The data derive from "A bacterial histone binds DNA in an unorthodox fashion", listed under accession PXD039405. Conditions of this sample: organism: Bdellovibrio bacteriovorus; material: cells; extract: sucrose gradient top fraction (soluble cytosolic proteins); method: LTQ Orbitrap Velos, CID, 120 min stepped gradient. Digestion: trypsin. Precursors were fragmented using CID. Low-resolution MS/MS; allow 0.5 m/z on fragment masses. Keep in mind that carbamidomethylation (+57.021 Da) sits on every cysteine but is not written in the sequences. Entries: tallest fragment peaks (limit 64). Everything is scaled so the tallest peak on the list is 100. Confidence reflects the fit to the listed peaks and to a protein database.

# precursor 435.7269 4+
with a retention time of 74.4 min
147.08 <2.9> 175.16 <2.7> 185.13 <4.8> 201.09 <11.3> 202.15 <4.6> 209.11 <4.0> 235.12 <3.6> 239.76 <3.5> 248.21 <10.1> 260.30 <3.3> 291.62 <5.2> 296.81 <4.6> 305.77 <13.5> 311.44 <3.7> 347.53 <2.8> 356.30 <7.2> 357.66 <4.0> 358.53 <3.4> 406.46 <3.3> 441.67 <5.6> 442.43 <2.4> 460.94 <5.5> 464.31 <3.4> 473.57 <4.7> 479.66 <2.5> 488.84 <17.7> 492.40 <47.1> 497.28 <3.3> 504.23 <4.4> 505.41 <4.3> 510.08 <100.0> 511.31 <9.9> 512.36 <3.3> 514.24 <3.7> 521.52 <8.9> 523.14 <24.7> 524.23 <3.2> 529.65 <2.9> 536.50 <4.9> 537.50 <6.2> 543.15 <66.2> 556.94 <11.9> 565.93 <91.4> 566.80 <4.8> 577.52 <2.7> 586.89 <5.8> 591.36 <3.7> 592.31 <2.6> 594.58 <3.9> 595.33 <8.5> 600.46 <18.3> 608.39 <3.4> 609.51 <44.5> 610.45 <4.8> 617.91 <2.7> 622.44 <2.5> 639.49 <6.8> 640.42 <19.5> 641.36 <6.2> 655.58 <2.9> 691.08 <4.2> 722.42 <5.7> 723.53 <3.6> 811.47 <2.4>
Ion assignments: 147.08 is y(1) | 209.11 is b(2) | 305.77 is b(6)^2 | 464.31 is y(4) | 492.40 is y(9)^2 | 523.14 is b(5) | 524.23 is b(5) isotope | 556.94 is y(10)-18^2 or y(15)^3 | 565.93 is y(10)^2 | 600.46 is y(11)-18^2 | 609.51 is y(11)^2 | 811.47 is y(7)
Peptide: AHTNVSFTAPHLMVSK
Probability: 99%
Precursor error: -2.3 ppm; Bond coverage: 7 of 15; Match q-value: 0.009; Taxon: Bdellovibrio bacteriovorus; Precursor neutral mass: 1738.878 Da; Order not fixed by the main ion series: A1-H2, T3-V5, T8-A9, P10-L12, M13-S15